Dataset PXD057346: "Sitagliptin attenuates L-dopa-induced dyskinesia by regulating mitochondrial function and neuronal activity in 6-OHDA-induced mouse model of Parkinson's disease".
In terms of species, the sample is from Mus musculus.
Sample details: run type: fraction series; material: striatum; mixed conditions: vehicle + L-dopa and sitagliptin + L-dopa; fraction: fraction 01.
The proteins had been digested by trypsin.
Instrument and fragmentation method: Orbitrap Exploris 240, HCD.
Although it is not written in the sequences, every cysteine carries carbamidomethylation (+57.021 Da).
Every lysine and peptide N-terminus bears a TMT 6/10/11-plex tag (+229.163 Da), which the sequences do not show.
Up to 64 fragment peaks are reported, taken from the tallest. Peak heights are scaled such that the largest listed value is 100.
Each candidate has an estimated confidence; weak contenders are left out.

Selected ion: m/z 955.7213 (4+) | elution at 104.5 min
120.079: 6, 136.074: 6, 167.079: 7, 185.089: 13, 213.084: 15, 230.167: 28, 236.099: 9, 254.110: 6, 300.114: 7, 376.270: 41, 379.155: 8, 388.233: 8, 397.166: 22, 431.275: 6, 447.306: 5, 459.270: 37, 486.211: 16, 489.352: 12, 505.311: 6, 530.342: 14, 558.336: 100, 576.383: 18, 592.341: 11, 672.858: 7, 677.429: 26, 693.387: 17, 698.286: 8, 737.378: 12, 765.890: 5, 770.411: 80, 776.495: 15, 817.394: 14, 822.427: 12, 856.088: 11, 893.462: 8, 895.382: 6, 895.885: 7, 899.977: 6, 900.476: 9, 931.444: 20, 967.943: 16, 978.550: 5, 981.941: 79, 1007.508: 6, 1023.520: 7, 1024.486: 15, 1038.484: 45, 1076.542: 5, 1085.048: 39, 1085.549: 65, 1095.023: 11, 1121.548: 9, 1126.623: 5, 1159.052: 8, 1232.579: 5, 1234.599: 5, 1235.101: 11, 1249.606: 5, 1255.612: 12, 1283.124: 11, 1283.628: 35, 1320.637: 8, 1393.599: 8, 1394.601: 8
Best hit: ASAVPDPSSVDPPSDPSADRICLMFSDVTSLK
Conf.: good
Modified residues: only the fixed ones
Monoisotopic mass: 3818.9112 Da
Precursor error: -14.4 ppm
Share of listed intensity explained: 59%
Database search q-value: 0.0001
Species: Mus musculus
Observed mass: 3818.856 Da
Fragment assignments: 376.270 (y1) | 489.352 (y2) | 576.383 (y3) | 677.429 (y4) | 776.495 (y5) | 978.550 (y7) | 899.977 (y13(2+)) | 1085.048 (y17(2+)) | 1234.599 (y20(2+)) | 1283.124 (y21(2+)) | 388.233 (b2) | 459.270 (b3) | 558.336 (b4) | 770.411 (b6) | 1255.612 (b11) | 1076.542 (y17-NH3(2+)) | 1023.520 (b9-H2O) | 431.275 (a3) | 530.342 (a4) | 167.079 (int. PS-H2O) | 185.089 (int. PS) | 213.084 (int. PD) | 300.114 (int. DPS) | 397.166 (int. PDPS) | 486.211 (int. PSSVD) | 120.079 (F immonium) | 230.167 (intact tag) | 900.476 (y13(2+) M+1) | 1085.549 (y17(2+) M+1) | 1235.101 (y20(2+) M+1)